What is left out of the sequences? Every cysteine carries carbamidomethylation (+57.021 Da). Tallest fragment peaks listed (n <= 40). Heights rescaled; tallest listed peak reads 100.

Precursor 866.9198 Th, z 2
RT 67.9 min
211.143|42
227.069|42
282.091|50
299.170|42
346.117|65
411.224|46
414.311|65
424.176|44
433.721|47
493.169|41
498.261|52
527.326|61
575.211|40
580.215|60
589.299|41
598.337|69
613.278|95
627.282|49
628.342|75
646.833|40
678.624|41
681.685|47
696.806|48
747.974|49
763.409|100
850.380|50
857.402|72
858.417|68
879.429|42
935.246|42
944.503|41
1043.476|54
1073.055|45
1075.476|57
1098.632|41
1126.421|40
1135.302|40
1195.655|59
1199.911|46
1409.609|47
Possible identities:
* PAELSDEEVAELFQR: tentative
Observed mass: 1731.825 Da
Peak annotations: y6 at 763.409, b4 at 411.224, b5 at 498.261, b6 at 613.278, precursor-NH3++ at 858.417

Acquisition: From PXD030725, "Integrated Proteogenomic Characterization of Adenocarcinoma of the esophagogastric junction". Sample from Homo sapiens. Recorded for this sample: material: esophagogastric junction tissue. Proteins were subjected to digestion with trypsin. Data acquired on autoflex.